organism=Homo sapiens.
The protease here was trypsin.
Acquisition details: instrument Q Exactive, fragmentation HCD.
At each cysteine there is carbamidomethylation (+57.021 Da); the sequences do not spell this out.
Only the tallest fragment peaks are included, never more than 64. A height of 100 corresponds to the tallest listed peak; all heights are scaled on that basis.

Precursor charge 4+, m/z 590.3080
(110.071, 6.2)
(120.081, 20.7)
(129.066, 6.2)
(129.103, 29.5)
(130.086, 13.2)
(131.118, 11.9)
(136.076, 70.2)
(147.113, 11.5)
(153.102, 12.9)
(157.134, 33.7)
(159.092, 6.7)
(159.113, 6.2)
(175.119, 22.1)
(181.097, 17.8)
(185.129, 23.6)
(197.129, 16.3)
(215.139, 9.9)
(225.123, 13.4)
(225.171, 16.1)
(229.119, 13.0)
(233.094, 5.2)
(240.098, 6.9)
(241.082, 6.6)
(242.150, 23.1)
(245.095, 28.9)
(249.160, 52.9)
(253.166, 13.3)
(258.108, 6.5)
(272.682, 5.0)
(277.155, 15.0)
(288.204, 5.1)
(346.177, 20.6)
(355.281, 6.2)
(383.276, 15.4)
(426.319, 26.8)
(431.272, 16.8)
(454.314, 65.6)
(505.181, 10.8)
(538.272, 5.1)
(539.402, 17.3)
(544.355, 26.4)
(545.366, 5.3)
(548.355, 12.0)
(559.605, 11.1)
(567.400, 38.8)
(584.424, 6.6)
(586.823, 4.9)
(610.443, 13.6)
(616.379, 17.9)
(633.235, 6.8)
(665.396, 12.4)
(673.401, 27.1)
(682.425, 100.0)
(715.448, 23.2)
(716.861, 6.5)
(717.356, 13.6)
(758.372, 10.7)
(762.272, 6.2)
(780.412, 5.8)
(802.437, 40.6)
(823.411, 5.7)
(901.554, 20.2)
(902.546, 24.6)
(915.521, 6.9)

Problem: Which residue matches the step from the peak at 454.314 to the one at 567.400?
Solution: Spacing 113.086 -> leucine or isoleucine (L/I), residue mass 113.084.

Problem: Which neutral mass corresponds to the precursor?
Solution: 2357.203 Da. Working: subtract the proton mass 1.00728 from the m/z, then multiply by 4.

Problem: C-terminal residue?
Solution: The residue is lysine (K).

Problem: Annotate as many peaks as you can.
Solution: 147.113 -> y1 | 431.272 -> y3 | 544.355 -> y4 | 272.682 -> y4^2 | 673.401 -> y5 | 802.437 -> y6 | 915.521 -> y7 | 586.823 -> y9^2 | 716.861 -> y11^2 | 559.605 -> y13^3 | 383.276 -> b3 | 454.314 -> b4 | 567.400 -> b5 | 682.425 -> b6 | 129.103 -> y1-H2O | 130.086 -> y1-NH3 | 253.166 -> b2-NH3 | 665.396 -> b6-NH3 | 355.281 -> a3 | 426.319 -> a4 | 539.402 -> a5 | 505.181 -> internal-PM(+15.99)ME | 633.235 -> internal-PM(+15.99)MEQ

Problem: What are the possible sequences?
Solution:
#1 RLLALDPM(+15.99)MEQEIEEIRQK, probability 90%
#2 RLLALDPMM(+15.99)EQEIEEIRQK, probability 10%
Localization is not certain.

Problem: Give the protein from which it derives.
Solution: Serine/threonine-protein kinase 4 (STK4, Q13043), residues 447 to 465.

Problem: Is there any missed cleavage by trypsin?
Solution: No cut occurred after R1 and R17, so the count is 2.

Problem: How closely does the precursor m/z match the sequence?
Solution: Theoretical m/z = 590.3094, thus error = -2.3 ppm.

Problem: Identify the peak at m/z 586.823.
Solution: The ion y9^2 accounts for m/z 586.823: the last 9 residues (QEIEEIRQK), charge 2+.